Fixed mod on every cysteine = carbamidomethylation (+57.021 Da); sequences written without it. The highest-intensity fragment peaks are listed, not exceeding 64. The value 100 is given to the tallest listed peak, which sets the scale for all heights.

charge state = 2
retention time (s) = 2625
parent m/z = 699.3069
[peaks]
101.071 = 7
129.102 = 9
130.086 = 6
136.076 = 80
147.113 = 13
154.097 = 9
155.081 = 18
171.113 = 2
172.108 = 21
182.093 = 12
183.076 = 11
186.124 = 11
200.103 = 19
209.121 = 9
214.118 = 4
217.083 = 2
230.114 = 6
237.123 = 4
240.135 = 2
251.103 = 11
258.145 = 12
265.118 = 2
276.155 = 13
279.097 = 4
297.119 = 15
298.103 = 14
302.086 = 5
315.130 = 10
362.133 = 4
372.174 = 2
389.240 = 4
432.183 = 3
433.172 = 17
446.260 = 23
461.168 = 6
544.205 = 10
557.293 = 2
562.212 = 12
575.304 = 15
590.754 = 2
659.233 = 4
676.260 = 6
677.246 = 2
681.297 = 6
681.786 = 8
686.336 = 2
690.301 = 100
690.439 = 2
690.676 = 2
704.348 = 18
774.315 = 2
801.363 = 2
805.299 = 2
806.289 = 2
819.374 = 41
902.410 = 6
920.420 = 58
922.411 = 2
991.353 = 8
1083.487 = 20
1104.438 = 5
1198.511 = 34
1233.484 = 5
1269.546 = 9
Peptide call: QADYTDEEGLEK
Confidence in the match: 99%
Mods: none; Matched intensity: 82%; Bonds covered: 11 of 11; Protein: NAD(P)-dependent oxidoreductase (BSQ49_11065, A0A3S6QWX8); Position in protein: 51-62; Neutral mass: 1396.599 Da
Annotation:
m/z 147.113: y1
m/z 276.155: y2
m/z 389.240: y3
m/z 446.260: y4
m/z 575.304: y5
m/z 704.348: y6
m/z 819.374: y7
m/z 920.420: y8
m/z 1083.487: y9
m/z 1198.511: y10
m/z 1269.546: y11
m/z 200.103: b2
m/z 315.130: b3
m/z 129.102: y1-H2O
m/z 130.086: y1-NH3
m/z 258.145: y2-H2O
m/z 557.293: y5-H2O
m/z 686.336: y6-H2O
m/z 801.363: y7-H2O
m/z 902.410: y8-H2O
m/z 590.754: y10-H2O++
m/z 182.093: b2-H2O
m/z 183.076: b2-NH3
m/z 297.119: b3-H2O
m/z 298.103: b3-NH3
m/z 461.168: b4-NH3
m/z 562.212: b5-NH3
m/z 676.260: b6-H2O
m/z 677.246: b6-NH3
m/z 805.299: b7-H2O
m/z 806.289: b7-NH3
m/z 1233.484: b11-H2O
m/z 101.071: a1
m/z 172.108: a2
m/z 690.301: prec-H2O++
m/z 171.113: int. GL
m/z 217.083: int. TD
m/z 237.123: int. YT-CO
m/z 251.103: int. DY-CO
m/z 265.118: int. YT
m/z 279.097: int. DY
m/z 136.076: immonium Y

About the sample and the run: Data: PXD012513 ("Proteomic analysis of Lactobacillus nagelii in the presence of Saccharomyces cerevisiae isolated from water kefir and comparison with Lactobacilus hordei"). The sample: organism: Liquorilactobacillus hordei; strain: TMW 1.1822; material: whole culture cells; treatment: none (single culture); time: 10 hour; medium: water kefir medium. Digestion protease: trypsin. Mass spectrometer Q Exactive HF, fragmentation HCD.